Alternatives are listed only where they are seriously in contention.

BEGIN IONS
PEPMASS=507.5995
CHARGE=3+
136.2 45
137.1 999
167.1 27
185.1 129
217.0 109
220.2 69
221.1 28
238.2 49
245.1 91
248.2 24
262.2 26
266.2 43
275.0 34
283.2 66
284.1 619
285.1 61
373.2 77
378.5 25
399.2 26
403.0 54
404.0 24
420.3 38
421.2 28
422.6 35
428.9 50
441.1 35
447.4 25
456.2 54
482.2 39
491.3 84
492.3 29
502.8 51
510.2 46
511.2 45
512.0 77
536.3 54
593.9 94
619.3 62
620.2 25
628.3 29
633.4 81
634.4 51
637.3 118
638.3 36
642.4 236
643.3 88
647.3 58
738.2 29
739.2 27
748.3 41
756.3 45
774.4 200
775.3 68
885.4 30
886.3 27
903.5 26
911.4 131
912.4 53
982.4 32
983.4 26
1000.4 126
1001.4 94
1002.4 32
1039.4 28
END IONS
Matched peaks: [(185.1, "y1 +R[Label:13C(6)15N(4)]"), (284.1, "y2 +V"), (399.2, "y3 +D"), (536.3, "y4 +H"), (637.3, "y5 +T"), (774.4, "y6 +H"), (911.4, "y7 +H"), (456.2, "y7++"), (1039.4, "y8 +Q"), (593.9, "y9++ +F"), (642.4, "y10++ +P"), (238.2, "b2 +TK[Label:13C(6)15N(2)]"), (482.2, "b4 +PF"), (266.2, "y2-H2O"), (633.4, "y10-H2O++"), (220.2, "b2-H2O"), (638.3, "y5 isotope"), (775.3, "y6 isotope"), (912.4, "y7 isotope")]
Best match: TK[Label:13C(6)15N(2)]PFQHHTHDVR[Label:13C(6)15N(4)]
Confidence in the match: very high
Elemental formula: C54[13C]12H99N17[15N]6O18
Calculated monoisotopic mass: 1519.7763 Da
Source protein: U3 small nucleolar RNA-associated protein 4 homolog (UTP4, Q969X6)
Order taken from the database: T1-K2

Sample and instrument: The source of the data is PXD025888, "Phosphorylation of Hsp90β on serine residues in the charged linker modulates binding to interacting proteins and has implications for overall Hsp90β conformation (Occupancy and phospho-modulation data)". The sample is from Homo sapiens. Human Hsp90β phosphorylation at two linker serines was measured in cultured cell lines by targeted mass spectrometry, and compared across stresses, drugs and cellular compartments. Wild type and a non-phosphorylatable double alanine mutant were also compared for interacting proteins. Spectrometer: Orbitrap Fusion. MS2 resolution: low (0.5 m/z tolerance).